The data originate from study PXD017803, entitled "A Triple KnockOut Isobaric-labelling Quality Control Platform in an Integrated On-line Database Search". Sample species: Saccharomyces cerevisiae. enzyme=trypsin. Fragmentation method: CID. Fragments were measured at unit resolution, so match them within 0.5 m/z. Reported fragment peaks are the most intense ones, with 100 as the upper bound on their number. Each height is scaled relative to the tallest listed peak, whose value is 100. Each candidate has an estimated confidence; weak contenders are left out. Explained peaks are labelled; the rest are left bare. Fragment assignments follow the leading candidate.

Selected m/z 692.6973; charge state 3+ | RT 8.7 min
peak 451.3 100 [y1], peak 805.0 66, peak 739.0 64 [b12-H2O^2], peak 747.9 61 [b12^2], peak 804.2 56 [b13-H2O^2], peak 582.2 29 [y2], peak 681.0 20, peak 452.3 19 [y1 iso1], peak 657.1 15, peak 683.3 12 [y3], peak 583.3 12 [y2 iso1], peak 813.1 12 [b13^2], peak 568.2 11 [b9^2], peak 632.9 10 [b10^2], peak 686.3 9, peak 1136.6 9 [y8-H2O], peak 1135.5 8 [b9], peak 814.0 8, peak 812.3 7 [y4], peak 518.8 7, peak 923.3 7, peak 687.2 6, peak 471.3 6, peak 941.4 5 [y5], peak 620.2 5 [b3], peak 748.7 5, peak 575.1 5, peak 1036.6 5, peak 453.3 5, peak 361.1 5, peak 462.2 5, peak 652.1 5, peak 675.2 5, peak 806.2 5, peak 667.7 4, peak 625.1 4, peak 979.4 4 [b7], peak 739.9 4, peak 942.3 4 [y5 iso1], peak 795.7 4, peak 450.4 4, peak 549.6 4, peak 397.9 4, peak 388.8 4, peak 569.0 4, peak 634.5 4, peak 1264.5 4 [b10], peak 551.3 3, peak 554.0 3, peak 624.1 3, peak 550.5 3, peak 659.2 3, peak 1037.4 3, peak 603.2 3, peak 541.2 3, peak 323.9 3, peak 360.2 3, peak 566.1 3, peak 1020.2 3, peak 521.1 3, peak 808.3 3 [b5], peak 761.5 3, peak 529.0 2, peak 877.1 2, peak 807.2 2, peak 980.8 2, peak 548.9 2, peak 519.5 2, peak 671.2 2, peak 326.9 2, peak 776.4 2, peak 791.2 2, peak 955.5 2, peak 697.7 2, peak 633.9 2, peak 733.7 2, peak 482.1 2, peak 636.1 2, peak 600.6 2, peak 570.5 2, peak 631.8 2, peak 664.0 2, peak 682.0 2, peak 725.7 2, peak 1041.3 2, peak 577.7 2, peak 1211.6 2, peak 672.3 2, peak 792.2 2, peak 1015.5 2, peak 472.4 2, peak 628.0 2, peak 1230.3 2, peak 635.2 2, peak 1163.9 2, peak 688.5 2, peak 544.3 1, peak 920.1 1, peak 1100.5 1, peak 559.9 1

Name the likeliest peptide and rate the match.
[iTRAQ8plex]-SVETSNGGVEETMK[iTRAQ8plex], confident, 99%

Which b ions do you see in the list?
b3, b5, b7, b9, b10, b12 and b13.

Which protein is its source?
Probable metalloprotease ARX1 (ARX1, Q03862), residues 579 to 592.

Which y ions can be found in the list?
y1, y2, y3, y4 and y5.

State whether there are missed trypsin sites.
Missed cleavages: none.